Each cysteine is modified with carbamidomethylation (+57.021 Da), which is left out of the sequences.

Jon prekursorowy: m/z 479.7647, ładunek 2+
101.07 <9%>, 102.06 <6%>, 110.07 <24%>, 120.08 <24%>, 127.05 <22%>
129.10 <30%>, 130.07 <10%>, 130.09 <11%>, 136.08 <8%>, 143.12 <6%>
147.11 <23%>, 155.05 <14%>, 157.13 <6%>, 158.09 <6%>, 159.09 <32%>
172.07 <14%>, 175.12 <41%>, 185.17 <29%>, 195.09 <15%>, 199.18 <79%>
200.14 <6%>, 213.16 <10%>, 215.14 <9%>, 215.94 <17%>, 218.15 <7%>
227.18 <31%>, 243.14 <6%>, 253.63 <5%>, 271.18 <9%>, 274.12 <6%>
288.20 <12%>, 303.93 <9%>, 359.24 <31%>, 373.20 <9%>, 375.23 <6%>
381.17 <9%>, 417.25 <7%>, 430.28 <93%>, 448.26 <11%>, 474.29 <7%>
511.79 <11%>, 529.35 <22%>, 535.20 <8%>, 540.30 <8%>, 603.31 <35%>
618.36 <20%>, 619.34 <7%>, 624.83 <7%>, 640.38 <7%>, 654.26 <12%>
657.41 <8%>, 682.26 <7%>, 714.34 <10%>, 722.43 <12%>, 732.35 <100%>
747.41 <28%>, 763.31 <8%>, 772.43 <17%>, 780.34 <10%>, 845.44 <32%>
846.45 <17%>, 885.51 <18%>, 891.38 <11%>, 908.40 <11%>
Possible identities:
  LLEGEEIR	0.99
Error: +1.8 ppm; Explained intensity: 33%; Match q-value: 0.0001; Neutral mass: 957.515 Da; Order taken from the database: G4-E5
Annotation:
* 102.06 = imm E
* 158.09 = y1-NH3
* 175.12 = y1
* 199.18 = a2
* 227.18 = b2
* 271.18 = y2-NH3
* 288.20 = y2
* 417.25 = y3
* 603.31 = y5
* 714.34 = y6-H2O
* 732.35 = y6
* 845.44 = y7
Likely interfering peptide: GNWGHLDQVAALR [z=3] - b2 172.07, y3 359.24, y4 430.28, y5 529.35, y6 657.41, y7 772.43, b7 780.34, y8 885.51, b8 908.40

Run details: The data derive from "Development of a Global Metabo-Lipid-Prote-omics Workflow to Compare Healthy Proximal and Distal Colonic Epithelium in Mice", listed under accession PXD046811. Source organism: Mus musculus. Conditions of this sample: genotype: wild type; health: healthy. Digestion: trypsin. Recorded with HCD fragmentation (instrument: Q Exactive HF-X).